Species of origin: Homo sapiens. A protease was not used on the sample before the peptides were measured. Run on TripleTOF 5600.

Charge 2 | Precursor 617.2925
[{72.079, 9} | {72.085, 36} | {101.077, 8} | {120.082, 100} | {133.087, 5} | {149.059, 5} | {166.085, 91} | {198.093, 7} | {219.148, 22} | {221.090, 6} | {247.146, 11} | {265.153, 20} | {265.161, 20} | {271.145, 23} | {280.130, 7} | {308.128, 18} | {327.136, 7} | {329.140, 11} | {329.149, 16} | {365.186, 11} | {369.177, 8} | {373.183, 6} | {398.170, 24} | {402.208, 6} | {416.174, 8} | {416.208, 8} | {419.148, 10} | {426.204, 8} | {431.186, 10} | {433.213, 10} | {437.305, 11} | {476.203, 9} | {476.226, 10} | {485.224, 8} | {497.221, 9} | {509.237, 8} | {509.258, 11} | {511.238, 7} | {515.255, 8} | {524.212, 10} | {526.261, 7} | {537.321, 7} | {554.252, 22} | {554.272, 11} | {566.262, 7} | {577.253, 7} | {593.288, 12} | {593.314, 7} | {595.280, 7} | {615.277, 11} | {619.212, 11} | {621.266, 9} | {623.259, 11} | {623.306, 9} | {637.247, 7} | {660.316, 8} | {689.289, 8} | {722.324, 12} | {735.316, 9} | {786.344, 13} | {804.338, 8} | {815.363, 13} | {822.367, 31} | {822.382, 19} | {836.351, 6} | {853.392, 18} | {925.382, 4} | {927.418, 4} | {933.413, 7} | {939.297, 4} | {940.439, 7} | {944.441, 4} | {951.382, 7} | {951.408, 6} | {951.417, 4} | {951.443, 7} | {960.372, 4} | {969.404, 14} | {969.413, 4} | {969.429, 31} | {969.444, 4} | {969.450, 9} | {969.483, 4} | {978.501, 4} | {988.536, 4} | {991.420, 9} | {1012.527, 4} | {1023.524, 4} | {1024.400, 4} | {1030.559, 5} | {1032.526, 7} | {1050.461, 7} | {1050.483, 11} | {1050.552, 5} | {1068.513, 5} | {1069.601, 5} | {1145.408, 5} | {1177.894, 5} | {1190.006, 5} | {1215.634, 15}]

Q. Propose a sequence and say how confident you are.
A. AEQSVSGYFVF
Chance of being right: 99%

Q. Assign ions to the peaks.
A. 166.085 [y1]; 265.153 [y2]; 329.149 [b3]; 416.174 [b4]; 515.255 [b5]; 822.367 [b8]; 969.429 [b9]; 1068.513 [b10]; 247.146 [y2-H2O]; 398.170 [b4-H2O]; 804.338 [b8-H2O]; 951.417 [b9-H2O]; 1050.483 [b10-H2O]; 72.079 [immonium V]; 120.082 [immonium F]

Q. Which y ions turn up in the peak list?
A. y1 and y2.

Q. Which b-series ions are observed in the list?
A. b3, b4, b5, b8, b9 and b10.

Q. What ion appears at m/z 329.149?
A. Identity of m/z 329.149: b3 - the first 3 residues (AEQ), charge 1+.